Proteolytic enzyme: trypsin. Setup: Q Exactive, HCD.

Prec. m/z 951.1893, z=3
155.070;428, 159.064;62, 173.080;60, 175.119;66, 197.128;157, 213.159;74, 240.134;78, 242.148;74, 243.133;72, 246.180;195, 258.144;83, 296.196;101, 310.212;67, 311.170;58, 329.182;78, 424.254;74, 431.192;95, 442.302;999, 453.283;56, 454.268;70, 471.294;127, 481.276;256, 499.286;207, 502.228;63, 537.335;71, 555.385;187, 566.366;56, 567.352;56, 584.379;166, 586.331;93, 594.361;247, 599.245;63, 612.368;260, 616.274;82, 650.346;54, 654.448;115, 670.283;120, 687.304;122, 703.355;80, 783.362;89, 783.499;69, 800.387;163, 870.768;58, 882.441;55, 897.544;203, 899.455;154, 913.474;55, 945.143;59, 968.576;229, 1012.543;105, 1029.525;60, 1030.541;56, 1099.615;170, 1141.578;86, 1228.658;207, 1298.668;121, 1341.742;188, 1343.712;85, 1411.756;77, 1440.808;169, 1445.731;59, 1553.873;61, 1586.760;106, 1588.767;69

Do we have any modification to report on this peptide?
Nope.

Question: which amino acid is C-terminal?
Lysine, written K.

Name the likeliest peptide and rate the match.
#1 GSLAGLLPFADANAIVLEMANEVLPVVK, confident, 99%

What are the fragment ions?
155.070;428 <unassigned>, 159.064;62 <unassigned>, 173.080;60 <unassigned>, 175.119;66 <unassigned>, 197.128;157 <PV internal>, 213.159;74 <IV internal>, 240.134;78 <b3-H2O>, 242.148;74 <LAG internal>, 243.133;72 <LE internal>, 246.180;195 <y2>, 258.144;83 <b3>, 296.196;101 <PVV internal>, 310.212;67 <VLP internal>, 311.170;58 <b4-H2O>, 329.182;78 <b4>, 424.254;74 <unassigned>, 431.192;95 <PFAD internal>, 442.302;999 <y4>, 453.283;56 <unassigned>, 454.268;70 <unassigned>, 471.294;127 <a6>, 481.276;256 <b6-H2O>, 499.286;207 <b6>, 502.228;63 <PFADA internal>, 537.335;71 <unassigned>, 555.385;187 <y5>, 566.366;56 <unassigned>, 567.352;56 <unassigned>, 584.379;166 <a7>, 586.331;93 <unassigned>, 594.361;247 <b7-H2O>, 599.245;63 <unassigned>, 612.368;260 <b7>, 616.274;82 <PFADAN internal>, 650.346;54 <unassigned>, 654.448;115 <y6>, 670.283;120 <unassigned>, 687.304;122 <unassigned>, 703.355;80 <unassigned>, 783.362;89 <unassigned>, 783.499;69 <y7>, 800.387;163 <unassigned>, 870.768;58 <unassigned>, 882.441;55 <unassigned>, 897.544;203 <y8>, 899.455;154 <unassigned>, 913.474;55 <unassigned>, 945.143;59 <unassigned>, 968.576;229 <y9>, 1012.543;105 <unassigned>, 1029.525;60 <unassigned>, 1030.541;56 <unassigned>, 1099.615;170 <y10>, 1141.578;86 <unassigned>, 1228.658;207 <y11>, 1298.668;121 <b14>, 1341.742;188 <y12>, 1343.712;85 <unassigned>, 1411.756;77 <b15>, 1440.808;169 <y13>, 1445.731;59 <unassigned>, 1553.873;61 <unassigned>, 1586.760;106 <unassigned>, 1588.767;69 <unassigned>

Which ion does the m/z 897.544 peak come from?
At m/z 897.544: y8, corresponding to the last 8 residues (NEVLPVVK), charge 1+.

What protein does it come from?
Uncharacterized protein LOC104240399 (LOC104240399, A0A1U7Y431, Nicotiana sylvestris), residues 536 to 563; it is shared, with other genes numbering 2.

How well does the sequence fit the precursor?
Theory gives m/z 951.1928; the error is then -3.7 ppm.